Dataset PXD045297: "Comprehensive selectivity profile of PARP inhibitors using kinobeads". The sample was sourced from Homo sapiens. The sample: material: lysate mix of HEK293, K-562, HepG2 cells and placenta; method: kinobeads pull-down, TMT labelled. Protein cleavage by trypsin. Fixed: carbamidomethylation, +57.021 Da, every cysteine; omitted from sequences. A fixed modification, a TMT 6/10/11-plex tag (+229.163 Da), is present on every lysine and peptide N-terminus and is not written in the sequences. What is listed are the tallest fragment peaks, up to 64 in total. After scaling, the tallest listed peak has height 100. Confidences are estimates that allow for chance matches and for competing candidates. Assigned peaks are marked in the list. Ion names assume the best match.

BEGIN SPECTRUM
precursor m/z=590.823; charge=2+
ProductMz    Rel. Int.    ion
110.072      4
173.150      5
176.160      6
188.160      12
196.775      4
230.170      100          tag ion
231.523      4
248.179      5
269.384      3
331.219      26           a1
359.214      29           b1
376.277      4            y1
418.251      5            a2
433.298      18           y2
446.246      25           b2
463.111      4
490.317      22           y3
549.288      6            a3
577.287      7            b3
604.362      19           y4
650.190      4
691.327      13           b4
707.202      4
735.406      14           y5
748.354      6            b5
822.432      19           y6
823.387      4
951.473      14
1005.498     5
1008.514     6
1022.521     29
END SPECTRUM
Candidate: ESMNGGK (secure)
Formula: C43[13C]8H87N11[15N]2O16S; Cleavages seen: 6 of 6; Neutral mass: 1179.631 Da; Order not shown by the fragments: none